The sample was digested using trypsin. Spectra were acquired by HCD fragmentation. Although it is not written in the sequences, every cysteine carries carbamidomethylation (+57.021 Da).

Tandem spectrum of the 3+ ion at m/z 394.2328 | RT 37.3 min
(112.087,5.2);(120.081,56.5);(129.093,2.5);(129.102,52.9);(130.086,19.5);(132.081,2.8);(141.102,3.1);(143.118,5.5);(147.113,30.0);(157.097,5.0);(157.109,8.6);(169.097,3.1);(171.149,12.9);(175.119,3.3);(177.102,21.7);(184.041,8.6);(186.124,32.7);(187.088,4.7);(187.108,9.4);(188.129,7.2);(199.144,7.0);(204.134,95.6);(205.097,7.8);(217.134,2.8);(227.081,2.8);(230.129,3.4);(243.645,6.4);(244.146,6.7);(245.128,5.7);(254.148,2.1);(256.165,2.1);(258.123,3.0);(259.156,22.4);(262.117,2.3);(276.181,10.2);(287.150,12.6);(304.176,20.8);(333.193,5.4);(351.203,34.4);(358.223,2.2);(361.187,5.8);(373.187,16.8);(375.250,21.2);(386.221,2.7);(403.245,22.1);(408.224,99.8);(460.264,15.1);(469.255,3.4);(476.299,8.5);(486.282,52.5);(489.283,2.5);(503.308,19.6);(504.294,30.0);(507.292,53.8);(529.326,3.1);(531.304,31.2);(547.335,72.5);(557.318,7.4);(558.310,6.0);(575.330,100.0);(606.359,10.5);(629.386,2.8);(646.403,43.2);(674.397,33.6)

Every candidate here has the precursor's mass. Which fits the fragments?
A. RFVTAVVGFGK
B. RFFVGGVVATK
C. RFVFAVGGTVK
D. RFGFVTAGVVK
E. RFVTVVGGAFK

RFVTAVVGFGK, option A. b and y ions that find a matching peak: 13 for A, 2 for B, 3 for C, 2 for D and 4 for E.

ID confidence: firm
Explained peaks:
ion	m/z
imm R-NH3	112.087
imm F	120.081
y1-H2O	129.102
y1-NH3	130.086
y1	147.113
internal VG	157.097
internal VV-CO	171.149
internal GF-CO	177.102
y2-H2O	186.124
y2-NH3	187.108
internal VV	199.144
y2	204.134
internal GF	205.097
b4-H2O²⁺	243.645
y5²⁺	254.148
internal VVG	256.165
internal GFG	262.117
a2	276.181
b2-NH3	287.150
b2	304.176
y3-H2O	333.193
y3	351.203
internal VGFG	361.187
a3	375.250
b3-NH3	386.221
b3	403.245
y4	408.224
a4	476.299
b4-H2O	486.282
b9²⁺	489.283
b4	504.294
y5	507.292
a5	547.335
b5-H2O	557.318
b5	575.330
y6	606.359
a6	646.403
b6	674.397